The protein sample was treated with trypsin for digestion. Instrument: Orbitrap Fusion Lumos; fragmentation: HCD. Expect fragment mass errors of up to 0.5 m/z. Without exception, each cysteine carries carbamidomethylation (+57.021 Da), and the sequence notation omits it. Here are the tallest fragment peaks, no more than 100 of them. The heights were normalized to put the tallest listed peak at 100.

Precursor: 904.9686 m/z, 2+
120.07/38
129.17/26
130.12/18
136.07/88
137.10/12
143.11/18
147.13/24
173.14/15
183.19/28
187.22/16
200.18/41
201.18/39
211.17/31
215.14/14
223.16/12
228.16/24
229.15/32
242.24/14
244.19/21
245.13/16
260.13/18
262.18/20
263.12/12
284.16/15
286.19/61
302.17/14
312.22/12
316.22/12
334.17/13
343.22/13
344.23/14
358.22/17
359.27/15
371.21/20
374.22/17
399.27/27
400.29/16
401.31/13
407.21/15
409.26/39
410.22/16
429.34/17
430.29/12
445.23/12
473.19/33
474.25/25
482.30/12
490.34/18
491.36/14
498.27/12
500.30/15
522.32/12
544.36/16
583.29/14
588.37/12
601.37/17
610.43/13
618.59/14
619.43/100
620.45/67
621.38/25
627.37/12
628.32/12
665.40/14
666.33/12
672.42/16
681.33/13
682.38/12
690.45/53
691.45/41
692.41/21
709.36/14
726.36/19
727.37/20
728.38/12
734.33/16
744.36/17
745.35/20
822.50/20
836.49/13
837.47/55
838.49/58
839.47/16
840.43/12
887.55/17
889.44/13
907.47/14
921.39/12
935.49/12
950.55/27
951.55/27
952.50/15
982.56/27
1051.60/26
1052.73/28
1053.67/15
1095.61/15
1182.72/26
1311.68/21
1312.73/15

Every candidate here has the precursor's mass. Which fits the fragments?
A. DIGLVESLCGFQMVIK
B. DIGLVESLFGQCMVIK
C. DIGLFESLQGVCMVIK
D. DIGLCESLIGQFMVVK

The answer is DIGLVESLCGFQMVIK, option A. Count of matched b and y ions: 16 for A, 14 for B, 7 for C and 5 for D.

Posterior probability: 0.99
Assigned peaks:
147.13	y1
260.13	y2
359.27	y3
490.34	y4
822.50	y7
982.56	y8
1095.61	y9
1182.72	y10
1311.68	y11
229.15	b2
286.19	b3
399.27	b4
498.27	b5
627.37	b6
129.17	y1-H2O
242.24	y2-H2O
601.37	y5-NH3
211.17	b2-H2O
371.21	a4
120.07	immonium F
1312.73	y11 iso1